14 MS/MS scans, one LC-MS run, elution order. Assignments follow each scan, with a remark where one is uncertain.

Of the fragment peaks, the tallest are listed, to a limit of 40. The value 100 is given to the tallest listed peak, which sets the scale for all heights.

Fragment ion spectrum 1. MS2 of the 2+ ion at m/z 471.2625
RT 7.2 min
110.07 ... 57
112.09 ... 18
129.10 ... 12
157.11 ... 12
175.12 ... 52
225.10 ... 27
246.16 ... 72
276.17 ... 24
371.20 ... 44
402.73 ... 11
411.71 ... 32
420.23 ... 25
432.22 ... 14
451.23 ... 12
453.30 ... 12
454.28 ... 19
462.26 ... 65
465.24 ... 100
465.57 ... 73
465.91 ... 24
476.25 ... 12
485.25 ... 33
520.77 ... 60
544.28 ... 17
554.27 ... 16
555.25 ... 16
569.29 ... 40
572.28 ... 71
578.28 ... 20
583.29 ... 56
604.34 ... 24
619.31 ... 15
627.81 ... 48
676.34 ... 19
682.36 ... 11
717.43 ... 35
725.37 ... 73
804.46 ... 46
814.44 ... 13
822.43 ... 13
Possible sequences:
- HSLKAETR, probability 0.99
Modifications: none
Chemical formula: C39H68N14O13
Calculated mass: 940.5090 Da
Bond coverage: 6 of 7
Precursor neutral mass: 940.510 Da
Order not fixed by the main ion series: A5-E6
Matched peaks: parent-H2O++ = 462.26, imm. H = 110.07, y1 = 175.12, y7 = 804.46, y6 = 717.43, b2 = 225.10, y2 = 276.17, y5 = 604.34, imm. R-NH3 = 112.09, y1-H2O = 157.11, y4 = 476.25, y7++ = 402.73

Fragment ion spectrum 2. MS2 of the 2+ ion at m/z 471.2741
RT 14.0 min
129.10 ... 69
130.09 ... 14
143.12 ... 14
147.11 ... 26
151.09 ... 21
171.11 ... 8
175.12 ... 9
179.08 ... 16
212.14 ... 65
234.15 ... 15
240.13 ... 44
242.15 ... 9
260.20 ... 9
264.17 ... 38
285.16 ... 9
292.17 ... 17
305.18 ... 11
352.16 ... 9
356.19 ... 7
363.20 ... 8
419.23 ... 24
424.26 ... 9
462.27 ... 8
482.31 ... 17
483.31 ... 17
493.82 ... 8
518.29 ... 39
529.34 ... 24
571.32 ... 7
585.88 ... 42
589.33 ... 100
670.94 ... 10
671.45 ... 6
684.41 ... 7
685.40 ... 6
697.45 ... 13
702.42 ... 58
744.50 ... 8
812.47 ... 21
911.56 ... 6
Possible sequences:
- GT[-18.0106]VLAVNASK, probability 0.85
- other, probability 0.15
Modifications: dehydration on T2
Chemical formula: C41H72N12O13
Calculated mass: 940.5342 Da
Bond coverage: 7 of 9
Precursor neutral mass: 940.534 Da
Order not fixed by the main ion series: G1-V3
Matched peaks: y6 = 589.33, y1-H2O = 129.10, a3 = 212.14, y7 = 702.42, b3 = 240.13, y5 = 518.29, y1 = 147.11, y4 = 419.23, y2 = 234.15, y1-NH3 = 130.09, internal AV-CO = 143.12, y3 = 305.18, internal AVN = 285.16, b5 = 424.26, internal AV = 171.11, parent-H2O++ = 462.27, internal AVNA = 356.19, y6-H2O = 571.32

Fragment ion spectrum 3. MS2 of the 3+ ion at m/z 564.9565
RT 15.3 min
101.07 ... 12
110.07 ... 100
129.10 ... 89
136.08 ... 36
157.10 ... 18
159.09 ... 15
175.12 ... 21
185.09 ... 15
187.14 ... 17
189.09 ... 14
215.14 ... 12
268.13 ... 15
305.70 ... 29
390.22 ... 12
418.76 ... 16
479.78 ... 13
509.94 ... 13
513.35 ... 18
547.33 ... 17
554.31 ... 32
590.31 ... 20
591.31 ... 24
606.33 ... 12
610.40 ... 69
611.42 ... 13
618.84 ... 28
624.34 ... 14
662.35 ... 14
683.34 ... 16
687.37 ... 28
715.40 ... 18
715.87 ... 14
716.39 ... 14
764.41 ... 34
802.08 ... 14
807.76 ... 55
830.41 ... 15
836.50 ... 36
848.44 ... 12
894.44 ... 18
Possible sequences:
- TDQTGT[-18.0106]PSSPEPPKLR, probability 0.30
- other, probability 0.70
Precursor neutral mass: 1691.848 Da
Matched peaks: y5 = 610.40, y7 = 836.50, y10++ = 554.31, y5++ = 305.70, y1 = 175.12, y4 = 513.35, y7++ = 418.76, internal T[-18.0106]PS = 268.13, a2 = 189.09, y12++ = 624.34, imm. Q = 101.07

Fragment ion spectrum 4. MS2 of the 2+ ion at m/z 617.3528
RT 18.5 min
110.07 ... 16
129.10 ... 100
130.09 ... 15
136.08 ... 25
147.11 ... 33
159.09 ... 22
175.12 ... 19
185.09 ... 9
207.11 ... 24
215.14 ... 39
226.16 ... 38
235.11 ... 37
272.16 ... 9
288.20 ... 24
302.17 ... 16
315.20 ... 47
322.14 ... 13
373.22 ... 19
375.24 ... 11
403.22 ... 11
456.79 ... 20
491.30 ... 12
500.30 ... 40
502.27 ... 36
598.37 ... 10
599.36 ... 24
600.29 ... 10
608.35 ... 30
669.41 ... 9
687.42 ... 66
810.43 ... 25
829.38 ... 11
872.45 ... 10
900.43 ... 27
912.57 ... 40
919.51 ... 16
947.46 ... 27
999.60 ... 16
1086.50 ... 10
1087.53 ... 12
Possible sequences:
- YASPKPFKPAK, probability 0.99
Modifications: none
Chemical formula: C60H92N14O14
Calculated mass: 1232.6917 Da
Bond coverage: 5 of 10
Precursor neutral mass: 1232.691 Da
Order not fixed by the main ion series: Y1-A2, P4-K5, P6-K8, P9-A10
Matched peaks: y1-H2O = 129.10, y6 = 687.42, y3 = 315.20, y9++ = 500.30, y8 = 912.57, internal PK = 226.16, b2 = 235.11, y1 = 147.11, parent-H2O++ = 608.35, imm. Y = 136.08, a2 = 207.11, y8++ = 456.79, internal KPF = 373.22, b8 = 919.51, y9 = 999.60, y1-NH3 = 130.09, b3 = 322.14, y9-H2O++ = 491.30, internal PKPFK = 598.37, internal SP = 185.09

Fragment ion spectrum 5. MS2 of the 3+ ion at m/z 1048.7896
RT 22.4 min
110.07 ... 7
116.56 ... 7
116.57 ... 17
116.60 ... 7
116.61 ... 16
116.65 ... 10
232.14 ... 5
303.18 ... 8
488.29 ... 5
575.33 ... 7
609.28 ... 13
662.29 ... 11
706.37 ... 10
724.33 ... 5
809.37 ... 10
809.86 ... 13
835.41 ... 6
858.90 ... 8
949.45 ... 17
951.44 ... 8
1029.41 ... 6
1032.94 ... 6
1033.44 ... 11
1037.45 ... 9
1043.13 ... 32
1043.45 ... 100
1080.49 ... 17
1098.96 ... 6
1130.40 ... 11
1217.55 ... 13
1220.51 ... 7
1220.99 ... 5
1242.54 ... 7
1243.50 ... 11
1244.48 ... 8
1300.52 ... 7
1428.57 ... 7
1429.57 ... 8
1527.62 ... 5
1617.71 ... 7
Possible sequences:
- RFNEDCYCT[-18.0106]IGQVGNTQH[+15.9949]MNEMSGKAGR, probability 0.40
- other, probability 0.60
Precursor neutral mass: 3143.347 Da
Matched peaks: y2++ = 116.57, y10 = 1080.49, y9 = 949.45, b5 = 662.29, b18++ 13C = 1033.44, y7 = 706.37, y3 = 303.18, y6 = 575.33, imm. H = 110.07, b18++ = 1032.94, y8 = 835.41, y5 = 488.29, y2 = 232.14

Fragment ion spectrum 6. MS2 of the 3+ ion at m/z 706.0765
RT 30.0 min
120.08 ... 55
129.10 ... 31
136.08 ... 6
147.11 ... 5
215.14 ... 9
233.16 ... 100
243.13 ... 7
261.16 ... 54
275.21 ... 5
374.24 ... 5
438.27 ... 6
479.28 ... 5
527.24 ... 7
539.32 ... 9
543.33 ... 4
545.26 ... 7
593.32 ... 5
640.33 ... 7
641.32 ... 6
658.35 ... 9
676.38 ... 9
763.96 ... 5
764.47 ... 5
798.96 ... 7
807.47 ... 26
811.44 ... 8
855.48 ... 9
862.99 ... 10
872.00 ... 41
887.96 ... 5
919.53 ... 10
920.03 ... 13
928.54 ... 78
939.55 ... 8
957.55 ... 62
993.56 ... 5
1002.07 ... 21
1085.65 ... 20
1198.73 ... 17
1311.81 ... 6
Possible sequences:
- LFLESNTLLKPAIHTYKK, probability 0.99
Modifications: none
Chemical formula: C100H162N24O26
Calculated mass: 2115.2092 Da
Bond coverage: 14 of 17
Precursor neutral mass: 2115.208 Da
Order not fixed by the main ion series: N6-T7, P11-I13
Matched peaks: a2 = 233.16, y16++ = 928.54, y8 = 957.55, imm. F = 120.08, b2 = 261.16, y15++ = 872.00, y1-H2O = 129.10, y14++ = 807.47, y17++ = 1002.07, y9 = 1085.65, y10 = 1198.73, y16-NH3++ = 920.03, y16-H2O++ = 919.53, y15-H2O++ = 862.99, y5 = 676.38, y4 = 539.32, internal TL = 215.14, y8-H2O = 939.55, internal LE = 243.13, y14-NH3++ = 798.96, imm. Y = 136.08, y3 = 438.27, y11 = 1311.81, y2 = 275.21, y13++ 13C = 764.47, y1 = 147.11, y13++ = 763.96, y8++ = 479.28, y17-NH3++ = 993.56, b3 = 374.24, y9++ = 543.33

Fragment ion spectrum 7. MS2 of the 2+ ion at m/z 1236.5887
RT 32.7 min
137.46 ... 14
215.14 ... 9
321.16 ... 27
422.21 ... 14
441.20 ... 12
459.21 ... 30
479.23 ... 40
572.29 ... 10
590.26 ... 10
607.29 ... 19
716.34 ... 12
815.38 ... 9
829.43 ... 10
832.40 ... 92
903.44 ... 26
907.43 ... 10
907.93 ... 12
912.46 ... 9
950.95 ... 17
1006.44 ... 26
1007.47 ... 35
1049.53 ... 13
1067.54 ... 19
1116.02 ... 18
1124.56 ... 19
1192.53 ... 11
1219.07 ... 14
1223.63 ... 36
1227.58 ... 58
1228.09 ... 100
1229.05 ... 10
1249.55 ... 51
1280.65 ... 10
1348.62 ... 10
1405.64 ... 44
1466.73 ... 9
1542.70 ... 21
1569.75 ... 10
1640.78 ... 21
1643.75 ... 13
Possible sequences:
- EITDISGLTHGVGWCAPQQGTC[+71.0371]K, probability 0.75
- other, probability 0.25
Precursor neutral mass: 2471.163 Da
Matched peaks: parent-NH3++ = 1228.09, y7 = 832.40, parent-H2O++ = 1227.58, y11 = 1249.55, y13 = 1405.64, y4 = 479.23, b12 = 1223.63, b4 = 459.21, y2 = 321.16, y8 = 903.44, y9 = 1006.44, b16 = 1640.78, y14 = 1542.70, y5 = 607.29, b11 = 1124.56, b10 = 1067.54, y18++ = 950.95, y3 = 422.21, y15 = 1643.75, b10-H2O = 1049.53, y17++ 13C = 907.93, b7 = 716.34, b4-H2O = 441.20, y10 = 1192.53, y5-NH3 = 590.26, b5 = 572.29, y12 = 1348.62, b15 = 1569.75, y17++ = 907.43, b8 = 829.43, b13 = 1280.65, y7-NH3 = 815.38, a2 = 215.14, b14 = 1466.73, b9-H2O = 912.46

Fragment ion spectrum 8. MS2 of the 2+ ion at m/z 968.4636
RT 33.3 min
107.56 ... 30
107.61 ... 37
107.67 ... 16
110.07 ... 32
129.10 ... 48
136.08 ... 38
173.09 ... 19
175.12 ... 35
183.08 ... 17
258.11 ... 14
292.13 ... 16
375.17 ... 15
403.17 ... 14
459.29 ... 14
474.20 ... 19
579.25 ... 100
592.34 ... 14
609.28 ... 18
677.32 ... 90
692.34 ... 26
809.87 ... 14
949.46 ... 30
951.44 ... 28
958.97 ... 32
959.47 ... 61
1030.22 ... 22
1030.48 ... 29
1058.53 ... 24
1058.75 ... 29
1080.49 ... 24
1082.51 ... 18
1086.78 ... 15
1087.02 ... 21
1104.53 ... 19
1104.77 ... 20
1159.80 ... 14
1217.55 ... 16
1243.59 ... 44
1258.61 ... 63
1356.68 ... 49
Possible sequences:
- SGRYDLPLGSPDAWMNR via the M+1 peak, probability 0.85
- other, probability 0.15
Modifications: none
Chemical formula: C84H127N25O26S
Calculated mass: 1933.9105 Da
Bond coverage: 4 of 16
Precursor neutral mass: 1934.913 Da (M+1 peak)
Order not fixed by the main ion series: S1-D5, P7-D12, A13-N16
Matched peaks: b5 = 579.25, y5 = 677.32, b12 = 1258.61, y12 = 1356.68, y11 = 1243.59, imm. Y = 136.08, y1 = 175.12, b6 = 692.34

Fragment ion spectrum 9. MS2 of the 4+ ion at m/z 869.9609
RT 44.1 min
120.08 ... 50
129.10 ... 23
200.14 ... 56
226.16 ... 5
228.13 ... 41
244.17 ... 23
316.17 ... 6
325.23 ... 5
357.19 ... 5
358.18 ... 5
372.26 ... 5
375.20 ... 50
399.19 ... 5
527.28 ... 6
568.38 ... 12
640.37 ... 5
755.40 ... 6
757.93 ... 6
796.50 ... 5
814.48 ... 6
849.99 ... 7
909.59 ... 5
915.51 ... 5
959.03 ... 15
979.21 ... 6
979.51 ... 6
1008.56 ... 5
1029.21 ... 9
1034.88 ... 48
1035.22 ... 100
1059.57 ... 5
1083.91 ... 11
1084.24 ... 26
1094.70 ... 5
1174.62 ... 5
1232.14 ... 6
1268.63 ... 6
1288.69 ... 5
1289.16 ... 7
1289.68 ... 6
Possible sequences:
- NLFPATEKLDGC[+71.0371]TVSMALYDAAGKLVEPVKPK, probability 0.70
- other, probability 0.30
Precursor neutral mass: 3475.814 Da
Matched peaks: y29+++ 13C = 1035.22, a2 = 200.14, b3 = 375.20, imm. F = 120.08, y29+++ = 1034.88, b2 = 228.13, y30+++ 13C = 1084.24, y1-H2O = 129.10, y2 = 244.17, y18++ = 959.03, y5 = 568.38, y30+++ = 1083.91, y16++ = 849.99, internal FPA = 316.17, internal PATEK = 527.28, y14++ = 757.93, y23++ = 1232.14, y15++ = 814.48, y8 = 909.59, y19++ = 1008.56, y10 = 1094.70, y22++ = 1174.62, y17++ = 915.51, b3-NH3 = 358.18, y24++ = 1288.69, y3 = 372.26, internal PVK = 325.23, b3-H2O = 357.19, y2-H2O = 226.16, internal PATE = 399.19, internal PATEKL = 640.37, y7 = 796.50

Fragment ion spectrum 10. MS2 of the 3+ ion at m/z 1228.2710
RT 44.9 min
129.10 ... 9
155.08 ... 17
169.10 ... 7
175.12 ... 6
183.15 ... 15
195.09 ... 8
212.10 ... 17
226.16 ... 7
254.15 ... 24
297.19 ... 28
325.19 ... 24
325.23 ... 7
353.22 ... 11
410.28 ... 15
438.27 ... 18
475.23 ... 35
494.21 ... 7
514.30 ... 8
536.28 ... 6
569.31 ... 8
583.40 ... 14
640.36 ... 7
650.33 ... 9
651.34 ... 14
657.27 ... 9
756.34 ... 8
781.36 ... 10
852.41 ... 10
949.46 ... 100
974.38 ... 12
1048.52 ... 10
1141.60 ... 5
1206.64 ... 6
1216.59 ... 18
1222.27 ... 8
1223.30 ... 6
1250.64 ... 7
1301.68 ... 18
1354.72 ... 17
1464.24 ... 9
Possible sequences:
- GHGGNAYVCDPNSEFGLAAQQALEEAFGHKPVLVR via the M+1 peak, probability 0.60
- other, probability 0.40
Precursor neutral mass: 3681.791 Da (M+1 peak)
Matched peaks: y25++ = 1354.72, y5 = 583.40, b10 = 974.38, b7 = 657.27, b8 = 756.34, b2 = 195.09, parent-NH3+++ = 1222.27, b6 = 494.21, y1 = 175.12

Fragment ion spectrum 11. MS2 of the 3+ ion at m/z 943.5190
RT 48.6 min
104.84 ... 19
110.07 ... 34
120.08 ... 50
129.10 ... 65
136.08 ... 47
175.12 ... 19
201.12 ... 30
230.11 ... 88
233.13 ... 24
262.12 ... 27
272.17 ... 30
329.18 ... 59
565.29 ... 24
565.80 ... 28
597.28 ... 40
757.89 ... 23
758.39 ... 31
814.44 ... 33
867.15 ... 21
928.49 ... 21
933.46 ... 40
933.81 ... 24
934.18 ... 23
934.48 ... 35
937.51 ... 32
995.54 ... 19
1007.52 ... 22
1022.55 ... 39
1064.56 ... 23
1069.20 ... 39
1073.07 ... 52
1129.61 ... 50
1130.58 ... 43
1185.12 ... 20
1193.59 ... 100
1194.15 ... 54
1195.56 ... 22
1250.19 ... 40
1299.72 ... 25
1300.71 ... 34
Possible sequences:
- TQVLQITPIGLMEMTRQRLNESLR via the M+1 peak, probability 0.90
Modifications: none
Chemical formula: C120H211N37O37S2
Calculated mass: 2826.5208 Da
Bond coverage: 6 of 23
Precursor neutral mass: 2827.535 Da (M+1 peak)
Order not fixed by the main ion series: T1-Q2, L4-Q5, P8-L23
Matched peaks: b2 = 230.11, b3 = 329.18, y18++ = 1073.07, y19++ = 1129.61, y21++ = 1250.19, y17++ = 1022.55, parent-NH3+++ = 937.51, y12-NH3++ = 758.39, y22++ = 1299.72, y18-NH3++ = 1064.56, y12-H2O++ = 757.89, y20-NH3++ = 1185.12, y1 = 175.12

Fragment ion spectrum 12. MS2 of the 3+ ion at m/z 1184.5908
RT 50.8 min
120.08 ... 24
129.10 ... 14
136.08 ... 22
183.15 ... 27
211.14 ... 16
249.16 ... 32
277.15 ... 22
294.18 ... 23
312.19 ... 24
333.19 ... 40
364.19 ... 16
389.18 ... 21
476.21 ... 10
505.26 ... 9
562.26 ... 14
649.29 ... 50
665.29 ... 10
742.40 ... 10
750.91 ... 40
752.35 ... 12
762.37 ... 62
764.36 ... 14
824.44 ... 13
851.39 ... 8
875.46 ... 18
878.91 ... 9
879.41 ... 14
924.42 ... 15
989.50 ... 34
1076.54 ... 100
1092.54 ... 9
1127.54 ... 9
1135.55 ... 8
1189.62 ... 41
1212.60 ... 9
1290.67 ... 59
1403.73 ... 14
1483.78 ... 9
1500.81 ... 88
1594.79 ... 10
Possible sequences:
- LYSPYQFEVKNANSDFFPITISNILSNDGTR via the M+1 peak, probability 0.65
- LYSPYQFEVKN[+0.9840]ANSDFFPITISNILSNDGTR, probability 0.10
- LYSPYQFEVKNAN[+0.9840]SDFFPITISNILSNDGTR, probability 0.10
- other, probability 0.15
Precursor neutral mass: 3550.751 Da (M+1 peak)
Matched peaks (first sequence): y10 = 1076.54, y14 = 1500.81, y7 = 762.37, y12 = 1290.67, y6 = 649.29, y11 = 1189.62, y3 = 333.19, y14++ = 750.91, y9 = 989.50, a2 = 249.16, internal PI-CO = 183.15, internal PIT = 312.19, imm. F = 120.08, internal PIT-H2O = 294.18, b2 = 277.15, imm. Y = 136.08, internal PYQ = 389.18, y8 = 875.46, internal PI = 211.14, b3 = 364.19, internal PYQFEV = 764.36, b15++ 13C = 879.41, y5 = 562.26, y15++ = 824.44, y14-NH3++ = 742.40, internal PYQFE = 665.29, internal SPYQ = 476.21, y14-NH3 = 1483.78, b9 = 1127.54, b15++ = 878.91

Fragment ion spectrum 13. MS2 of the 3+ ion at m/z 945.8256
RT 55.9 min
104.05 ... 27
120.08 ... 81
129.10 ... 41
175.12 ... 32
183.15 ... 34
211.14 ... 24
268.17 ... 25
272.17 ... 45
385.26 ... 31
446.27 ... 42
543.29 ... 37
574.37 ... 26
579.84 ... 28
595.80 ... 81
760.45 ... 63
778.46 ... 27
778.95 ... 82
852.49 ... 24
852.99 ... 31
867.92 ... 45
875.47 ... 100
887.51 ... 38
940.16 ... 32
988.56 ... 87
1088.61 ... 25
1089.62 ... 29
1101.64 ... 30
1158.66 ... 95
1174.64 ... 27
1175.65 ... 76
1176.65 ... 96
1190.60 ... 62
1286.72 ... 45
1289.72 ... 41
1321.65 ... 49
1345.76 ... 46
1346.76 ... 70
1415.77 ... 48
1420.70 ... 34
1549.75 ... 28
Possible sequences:
- TGVAAFRIAC[+71.0371]EMVEQGLIDWKTAVR, probability 0.70
- other, probability 0.30
Precursor neutral mass: 2834.455 Da
Matched peaks: y7 = 875.47, y10 = 1158.66, y8 = 988.56, b11++ = 595.80, imm. F = 120.08, y6 = 760.45, b11 = 1190.60, b12 = 1321.65, y12 = 1415.77, y11 = 1286.72, b16++ = 867.92, y4 = 446.27, b9 = 887.51, internal IDWK = 543.29, b13 = 1420.70, y1 = 175.12, y9 = 1101.64, y10++ = 579.84, b14 = 1549.75, imm. M = 104.05, y5 = 574.37

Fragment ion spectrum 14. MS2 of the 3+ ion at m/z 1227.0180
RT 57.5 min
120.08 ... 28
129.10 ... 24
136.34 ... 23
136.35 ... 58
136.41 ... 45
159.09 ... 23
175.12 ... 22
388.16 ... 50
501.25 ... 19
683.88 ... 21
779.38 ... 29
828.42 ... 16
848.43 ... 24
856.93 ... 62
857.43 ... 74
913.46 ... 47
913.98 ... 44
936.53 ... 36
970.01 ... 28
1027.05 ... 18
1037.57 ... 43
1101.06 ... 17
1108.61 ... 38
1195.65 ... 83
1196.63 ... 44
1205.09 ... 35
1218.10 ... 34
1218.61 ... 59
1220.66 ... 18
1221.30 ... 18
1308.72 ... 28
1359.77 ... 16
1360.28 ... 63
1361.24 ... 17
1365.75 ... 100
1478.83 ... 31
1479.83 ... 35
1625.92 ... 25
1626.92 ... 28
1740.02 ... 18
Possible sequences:
- SNWITDNKPAAMVAGVGLLLFLGLSATGYIVNSKR via the M+2 peak, probability 0.90
Modifications: none
Chemical formula: C167H270N44O47S
Calculated mass: 3675.9811 Da
Bond coverage: 16 of 34
Precursor neutral mass: 3678.032 Da (M+2 peak)
Order not fixed by the main ion series: S1-W3, T5-K8, P9-V16, G28-K34
Matched peaks: y13 = 1365.75, y11 = 1195.65, b17++ 13C = 857.43, y27++ 13C = 1360.28, b17++ = 856.93, b3 = 388.16, b18++ = 913.46, y9 = 1037.57, y10 = 1108.61, y8 = 936.53, y14 13C = 1479.83, y14 = 1478.83, b19++ = 970.01, y12 = 1308.72, imm. F = 120.08, y15 13C = 1626.92, y15 = 1625.92, imm. W = 159.09, y1 = 175.12, b4 = 501.25, parent-NH3+++ = 1220.66, y27++ = 1359.77, b16++ = 828.42

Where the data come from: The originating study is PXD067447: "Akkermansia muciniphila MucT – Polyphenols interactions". Sample: Akkermansia muciniphila ATCC BAA-835. Protein digestion was performed with trypsin. Mass spectrometer: Orbitrap Exploris 480. Fragmentation method: HCD.